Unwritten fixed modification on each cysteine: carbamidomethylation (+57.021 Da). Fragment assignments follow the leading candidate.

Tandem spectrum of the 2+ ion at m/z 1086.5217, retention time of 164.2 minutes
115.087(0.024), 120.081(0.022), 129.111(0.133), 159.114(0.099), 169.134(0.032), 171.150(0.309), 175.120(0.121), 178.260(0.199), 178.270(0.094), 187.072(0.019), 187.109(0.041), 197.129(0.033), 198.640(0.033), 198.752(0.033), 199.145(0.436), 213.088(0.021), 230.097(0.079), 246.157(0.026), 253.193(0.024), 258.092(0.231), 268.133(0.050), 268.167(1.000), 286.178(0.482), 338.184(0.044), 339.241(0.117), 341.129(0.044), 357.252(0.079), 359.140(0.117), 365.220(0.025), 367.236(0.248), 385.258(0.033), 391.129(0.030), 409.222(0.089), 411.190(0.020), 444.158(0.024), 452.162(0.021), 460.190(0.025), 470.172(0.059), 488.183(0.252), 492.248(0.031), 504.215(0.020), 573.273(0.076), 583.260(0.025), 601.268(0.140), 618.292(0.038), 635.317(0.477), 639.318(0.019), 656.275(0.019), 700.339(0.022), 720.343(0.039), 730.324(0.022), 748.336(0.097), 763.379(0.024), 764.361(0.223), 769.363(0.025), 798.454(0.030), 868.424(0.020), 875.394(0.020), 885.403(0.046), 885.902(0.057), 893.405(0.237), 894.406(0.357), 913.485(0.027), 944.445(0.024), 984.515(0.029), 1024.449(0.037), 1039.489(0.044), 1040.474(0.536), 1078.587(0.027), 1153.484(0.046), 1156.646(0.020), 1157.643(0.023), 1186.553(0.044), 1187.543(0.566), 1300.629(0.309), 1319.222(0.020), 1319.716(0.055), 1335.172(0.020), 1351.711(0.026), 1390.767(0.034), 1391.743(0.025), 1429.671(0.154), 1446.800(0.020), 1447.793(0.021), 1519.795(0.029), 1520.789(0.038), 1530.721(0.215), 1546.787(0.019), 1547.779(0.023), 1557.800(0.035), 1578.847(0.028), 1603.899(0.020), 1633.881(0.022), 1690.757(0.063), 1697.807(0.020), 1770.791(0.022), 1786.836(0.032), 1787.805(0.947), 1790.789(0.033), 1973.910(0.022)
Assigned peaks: y1 +R = 175.120, y2 +Y = 338.184, y3 +A = 409.222, y5 +PE = 635.317, y6 +Q(deam) = 764.361, y7 +E = 893.405, y8 +F = 1040.474, y9 +F = 1187.543, y10 +L = 1300.629, y11 +E = 1429.671, y12 +T = 1530.721, y13 +C = 1690.757, y14 +P = 1787.805, y14^2 = 894.406, y16 +SV = 1973.910, b2 +VV = 199.145, b3 +S = 286.178, y5-NH3 = 618.292, y7-H2O = 875.394, y14-NH3 = 1770.791, y14-H2O^2 = 885.403, b3-H2O = 268.167, b4-H2O = 367.236, a2 = 171.150, VS-CO internal = 159.114, VP-CO internal = 169.134, VS internal = 187.109, VP internal = 197.129, PC-CO internal = 230.097, PC internal = 258.092, PCT-H2O internal = 341.129, PCT internal = 359.140, CTE internal = 391.129, PCTE internal = 488.183, CTEL internal = 504.215, PCTEL internal = 601.268, PCTELF internal = 748.336, immonium F = 120.081, y14-H2O^2 13C = 885.902
Top candidate: VVSVPCTELFFEQ(deam)PEAYR
Match probability: 99%
PTMs: deamidation on Q13; Chemical formula: C99H146N22O31S; Mass error: +2.0 ppm; Share of listed intensity explained: 79%; Backbone bonds with an ion: 15 of 17; Source protein: Transketolase (tkt, Q2K4I5); Position in protein: 566-583; Measured neutral mass: 2171.029 Da; Residues the ladder does not order: P14-E15

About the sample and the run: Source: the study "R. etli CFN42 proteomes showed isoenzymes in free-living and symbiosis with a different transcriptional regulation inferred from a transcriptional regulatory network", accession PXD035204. The sample analysed here came from Rhizobium etli CFN 42. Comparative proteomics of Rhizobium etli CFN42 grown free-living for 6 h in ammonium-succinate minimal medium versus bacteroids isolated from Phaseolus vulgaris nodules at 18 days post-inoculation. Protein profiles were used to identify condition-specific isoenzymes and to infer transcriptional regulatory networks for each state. Experimental condition: strain: CFN42; material: bacteroids from root nodules; setting: symbiosis with Phaseolus vulgaris; time: 18 days post-inoculation. Protein digestion was performed with trypsin. Spectra were recorded on LTQ using HCD fragmentation.